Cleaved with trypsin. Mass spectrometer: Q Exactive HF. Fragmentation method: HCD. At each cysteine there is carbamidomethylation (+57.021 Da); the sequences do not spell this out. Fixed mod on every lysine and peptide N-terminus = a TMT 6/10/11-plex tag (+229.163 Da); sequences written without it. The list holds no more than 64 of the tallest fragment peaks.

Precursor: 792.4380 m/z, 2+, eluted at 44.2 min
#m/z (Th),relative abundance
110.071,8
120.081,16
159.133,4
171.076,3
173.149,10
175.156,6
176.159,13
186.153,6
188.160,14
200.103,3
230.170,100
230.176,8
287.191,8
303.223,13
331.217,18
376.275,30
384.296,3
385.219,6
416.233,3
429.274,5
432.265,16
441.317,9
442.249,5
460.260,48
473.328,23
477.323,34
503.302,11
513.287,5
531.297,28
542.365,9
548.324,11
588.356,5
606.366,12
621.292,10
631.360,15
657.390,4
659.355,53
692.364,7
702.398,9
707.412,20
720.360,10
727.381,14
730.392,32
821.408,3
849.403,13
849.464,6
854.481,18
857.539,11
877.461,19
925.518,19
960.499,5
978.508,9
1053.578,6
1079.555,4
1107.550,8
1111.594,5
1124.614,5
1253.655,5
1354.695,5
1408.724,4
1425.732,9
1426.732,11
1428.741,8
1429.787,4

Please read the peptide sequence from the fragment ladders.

With a charge of 2+, the precursor at m/z 792.4380 amounts to 1582.861 Da as a neutral molecule.

From a start of water plus a proton (19.018), the y ions read from the C-terminal end:
y1 376.275: +357.257 = K(+229.16)
y2 477.323: +101.048 = T
y3 606.366: +129.043 = E
y4 707.412: +101.046 = T
y5 854.481: +147.069 = F
y6 925.518: +71.037 = A
y7 1053.578: +128.060 = Q
y8 1124.614: +71.036 = A
y9 1253.655: +129.041 = E
MH+ - last y ion: 330.21 = T with the terminal +229.16

b fragments, read from the N-terminus, starting with one proton (1.007):
b1 331.217: +330.210 = T with the terminal +229.16
b2 460.260: +129.043 = E
b3 531.297: +71.037 = A
b4 659.355: +128.058 = Q
b5 730.392: +71.037 = A
b6 877.461: +147.069 = F
b7 978.508: +101.047 = T
b8 1107.550: +129.042 = E
From the last b ion to the whole peptide (MH+ - H2O): 458.31 = tentatively K(+229.16) + T, order unknown

The match is the peptide TEAQAFTETK. Its calculated mass is 1582.861 Da.

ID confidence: 99%
Peak annotations: immonium F (120.08); AQ internal (200.10); tag ion (230.17); a1 (303.22); b1 (331.22); y1 (376.28); a2 (432.27); b2-H2O (442.25); b2 (460.26); y2 (477.32); a3 (503.30); b3-H2O (513.29); b3 (531.30); y3-H2O (588.36); y3 (606.37); a4 (631.36); b4 (659.36); a5 (702.40); y4 (707.41); b5 (730.39); a6 (849.46); y5 (854.48); b6 (877.46); y6 (925.52); b7-H2O (960.50); b7 (978.51); y7 (1053.58); a8 (1079.56); b8 (1107.55); y8 (1124.61); y9 (1253.66)